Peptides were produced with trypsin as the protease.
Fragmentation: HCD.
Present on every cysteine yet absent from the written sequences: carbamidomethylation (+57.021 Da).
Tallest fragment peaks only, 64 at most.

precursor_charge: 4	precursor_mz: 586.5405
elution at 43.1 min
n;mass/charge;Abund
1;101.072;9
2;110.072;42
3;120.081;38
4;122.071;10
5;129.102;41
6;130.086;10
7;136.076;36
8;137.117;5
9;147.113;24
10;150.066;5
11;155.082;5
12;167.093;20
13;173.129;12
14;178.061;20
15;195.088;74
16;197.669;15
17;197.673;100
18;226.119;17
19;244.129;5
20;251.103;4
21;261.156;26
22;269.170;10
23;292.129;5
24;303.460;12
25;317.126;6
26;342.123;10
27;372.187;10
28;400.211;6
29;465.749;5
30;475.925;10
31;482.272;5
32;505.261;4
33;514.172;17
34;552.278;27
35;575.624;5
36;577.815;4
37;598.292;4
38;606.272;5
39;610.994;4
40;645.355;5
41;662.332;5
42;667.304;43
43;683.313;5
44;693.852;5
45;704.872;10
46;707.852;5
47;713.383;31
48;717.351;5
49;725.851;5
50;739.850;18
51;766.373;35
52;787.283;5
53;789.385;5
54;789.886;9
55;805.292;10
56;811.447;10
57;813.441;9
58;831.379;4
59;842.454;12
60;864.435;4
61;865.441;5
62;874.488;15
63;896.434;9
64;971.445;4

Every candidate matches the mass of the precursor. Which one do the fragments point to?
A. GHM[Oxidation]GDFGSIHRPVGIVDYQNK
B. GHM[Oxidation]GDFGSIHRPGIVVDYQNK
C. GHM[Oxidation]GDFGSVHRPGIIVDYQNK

B, peptide GHM[Oxidation]GDFGSIHRPGIVVDYQNK.

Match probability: 0.99
Fragment assignments: 195.088 b2; 667.304 y5; 110.072 imm H; 129.102 y1-H2O; 120.081 imm F; 136.076 imm Y; 766.373 y6; 713.383 y12 2+; 552.278 y4; 261.156 y2; 147.113 y1; 167.093 a2; 739.850 b14 2+; 514.172 b5; 475.925 y12 3+; 372.187 y3-NH3; 130.086 y1-NH3; 342.123 b3; 805.292 b8; 704.872 y12-NH3 2+; 101.072 imm Q; 896.434 b17 2+; 813.441 y14 2+; 683.313 b13 2+; 292.129 int(YQ); 155.082 int(PG); 865.441 y7; 606.272 b11 2+; 787.283 b8-H2O; 789.385 b15 2+; 244.129 y2-NH3